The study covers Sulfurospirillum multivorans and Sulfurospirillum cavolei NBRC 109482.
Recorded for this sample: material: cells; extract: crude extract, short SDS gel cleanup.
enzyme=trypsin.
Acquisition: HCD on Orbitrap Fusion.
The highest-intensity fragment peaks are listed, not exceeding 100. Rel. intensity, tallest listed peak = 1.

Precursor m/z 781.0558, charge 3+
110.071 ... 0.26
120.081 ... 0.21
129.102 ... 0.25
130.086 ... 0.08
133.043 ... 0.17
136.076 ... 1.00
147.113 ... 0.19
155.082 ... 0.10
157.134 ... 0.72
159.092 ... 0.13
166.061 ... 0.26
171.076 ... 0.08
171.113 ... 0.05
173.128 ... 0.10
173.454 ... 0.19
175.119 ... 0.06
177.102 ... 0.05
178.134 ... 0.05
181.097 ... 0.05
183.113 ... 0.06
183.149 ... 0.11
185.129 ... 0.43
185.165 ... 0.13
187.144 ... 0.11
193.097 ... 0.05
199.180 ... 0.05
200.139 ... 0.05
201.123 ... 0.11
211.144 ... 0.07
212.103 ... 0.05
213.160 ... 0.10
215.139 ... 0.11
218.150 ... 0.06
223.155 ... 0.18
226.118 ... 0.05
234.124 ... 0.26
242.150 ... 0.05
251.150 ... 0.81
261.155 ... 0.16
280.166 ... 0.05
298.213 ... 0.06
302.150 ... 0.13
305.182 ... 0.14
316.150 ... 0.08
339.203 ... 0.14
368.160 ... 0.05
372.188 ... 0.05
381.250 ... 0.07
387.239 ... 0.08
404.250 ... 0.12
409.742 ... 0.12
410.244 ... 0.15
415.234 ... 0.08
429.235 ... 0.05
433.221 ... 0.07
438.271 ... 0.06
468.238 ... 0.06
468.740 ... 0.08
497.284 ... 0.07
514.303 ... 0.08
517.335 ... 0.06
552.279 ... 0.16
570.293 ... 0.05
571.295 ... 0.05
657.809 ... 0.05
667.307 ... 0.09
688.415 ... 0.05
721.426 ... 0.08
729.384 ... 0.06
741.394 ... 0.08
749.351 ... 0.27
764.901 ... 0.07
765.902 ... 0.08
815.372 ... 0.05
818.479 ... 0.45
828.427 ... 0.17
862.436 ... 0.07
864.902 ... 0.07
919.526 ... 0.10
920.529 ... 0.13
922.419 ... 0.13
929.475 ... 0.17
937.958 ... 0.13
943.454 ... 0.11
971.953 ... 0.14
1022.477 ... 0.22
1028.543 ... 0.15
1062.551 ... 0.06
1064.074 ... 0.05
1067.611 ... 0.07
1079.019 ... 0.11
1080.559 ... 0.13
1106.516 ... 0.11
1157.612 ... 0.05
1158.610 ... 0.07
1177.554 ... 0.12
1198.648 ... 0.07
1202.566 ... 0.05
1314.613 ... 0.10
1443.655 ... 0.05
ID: AILTVDVWEHAYYLDYQNK (prob. 99%)
Molecular formula: C110H157N25O32
Calculated mass: 2340.1426 Da
Mass error: +1.2 ppm
Protein: Superoxide dismutase (sodB, A0AA86AJV3)
Residues: 156-174
Species: Sulfurospirillum multivorans
Order taken from the database: A1-I2, Y13-L14, Y16-Q17
Labelled peaks:
m/z 147.113: y1
m/z 261.155: y2
m/z 552.279: y4
m/z 667.307: y5
m/z 943.454: y7
m/z 1106.516: y8
m/z 1177.554: y9
m/z 1314.613: y10
m/z 657.809: y10++
m/z 1443.655: y11
m/z 815.372: y12++
m/z 864.902: y13++
m/z 922.419: y14++
m/z 971.953: y15++
m/z 1022.477: y16++
m/z 1079.019: y17++
m/z 185.129: b2
m/z 298.213: b3
m/z 129.102: y1-H2O
m/z 130.086: y1-NH3
m/z 372.188: y3-NH3
m/z 381.250: b4-H2O
m/z 157.134: a2
m/z 316.150: internal TVD
m/z 429.235: internal LTVD
m/z 110.071: imm H
m/z 136.076: imm Y
m/z 159.092: imm W
Further peaks fit a co-eluting peptide: ASSDNVSAVGGSLGIVTGQYYGLK (3+), giving y7 828.427, y8 929.475, y9 1028.543, y11 1198.648, b14 1202.566